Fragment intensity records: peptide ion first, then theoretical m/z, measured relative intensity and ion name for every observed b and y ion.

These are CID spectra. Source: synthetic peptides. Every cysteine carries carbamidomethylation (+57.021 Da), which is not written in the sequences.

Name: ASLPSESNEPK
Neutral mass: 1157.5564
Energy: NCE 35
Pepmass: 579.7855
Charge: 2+
mass	Abund	ion
244.166	5	y2
272.160	2	b3
287.645	1	y5++
352.167	1	y6++
369.213	1	b4
373.208	1	y3
395.682	1	y7++
444.209	100	y8++
456.245	1	b5
487.251	1	y4
500.751	41	y9++
544.267	1	y10++
574.283	1	y5
585.288	1	b6
672.320	1	b7
703.326	2	y6
786.363	1	b8
790.358	4	y7
887.411	54	y8
915.405	3	b9
1000.495	1	y9
1012.458	1	b10
1087.527	1	y10
$$$$

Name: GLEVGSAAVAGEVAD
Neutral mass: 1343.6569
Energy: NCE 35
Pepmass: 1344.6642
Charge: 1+
mass	Abund	ion
399.224	1	b4
456.245	1	b5
490.214	1	y5
543.277	1	b6
561.251	2	y6
614.314	3	b7
660.320	5	y7
685.352	8	b8
731.357	4	y8
784.420	20	b9
802.394	2	y9
855.457	26	b10
889.426	1	y10
912.479	7	b11
946.448	7	y11
1041.521	57	b12
1045.516	5	y12
1140.589	80	b13
1174.559	2	y13
1211.627	100	b14
1287.643	1	y14
$$$$

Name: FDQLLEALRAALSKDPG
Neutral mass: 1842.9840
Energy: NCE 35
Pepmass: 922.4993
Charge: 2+
mass	Abund	ion
263.103	1	b2
288.119	1	y3
391.161	1	b3
416.214	1	y4
457.756	1	y9++
503.246	1	y5
504.245	1	b4
514.298	1	y10++
543.801	1	b9++
549.817	1	y11++
579.319	1	b10++
614.838	1	b11++
616.330	1	y6
617.329	1	b5
670.880	1	y13++
671.380	1	b12++
687.367	1	y7
714.896	1	b13++
727.422	1	y14++
746.372	1	b6
758.404	1	y8
778.943	1	b14++
791.452	5	y15++
817.409	1	b7
836.457	100	b15++
848.965	1	y16++
884.983	2	b16++
914.505	1	y9
930.493	1	b8
1027.589	1	y10
1086.594	2	b9
1098.627	2	y11
1157.631	1	b10
1227.669	2	y12
1228.668	5	b11
1340.753	1	y13
1341.753	8	b12
1428.785	3	b13
1453.837	1	y14
1556.880	1	b14
1581.896	1	y15
1671.906	2	b15
$$$$

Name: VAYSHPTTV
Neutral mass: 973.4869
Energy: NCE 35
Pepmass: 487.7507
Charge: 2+
mass	Abund	ion
171.113	31	b2
219.134	7	y2
320.182	1	y3
321.166	1	y6++
328.164	1	b6++
334.176	4	b3
378.687	1	b7++
402.698	16	y7++
417.234	24	y4
421.208	4	b4
429.211	27	b8++
438.217	9	y8++
554.293	4	y5
558.267	20	b5
641.325	17	y6
655.320	1	b6
756.367	10	b7
804.389	100	y7
857.415	17	b8
875.426	14	y8
$$$$

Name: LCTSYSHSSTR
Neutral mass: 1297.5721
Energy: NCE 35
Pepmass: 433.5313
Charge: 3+
mass	Abund	ion
138.587	1	y2++
175.119	1	y1
182.103	1	y3++
225.619	1	y4++
274.122	69	b2
276.167	3	y2
294.148	8	y5++
337.664	10	y6++
363.199	6	y3
375.170	6	b3
419.196	15	y7++
425.182	3	b7++
450.231	21	y4
462.712	43	y8++
468.698	2	b8++
562.737	1	b10++
587.290	6	y5
593.251	100	y10++
625.265	1	b5
674.322	7	y6
712.297	1	b6
837.385	4	y7
849.356	1	b7
924.417	1	y8
1023.420	1	b9
1025.465	1	y9
$$$$

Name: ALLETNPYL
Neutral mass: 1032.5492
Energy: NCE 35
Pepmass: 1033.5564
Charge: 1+
mass	Abund	ion
295.165	1	y2
298.213	1	b3
392.218	39	y3
427.255	11	b4
506.261	29	y4
528.303	7	b5
607.309	65	y5
642.346	100	b6
736.351	10	y6
739.398	13	b7
849.435	35	y7
902.462	50	b8
962.519	1	y8
$$$$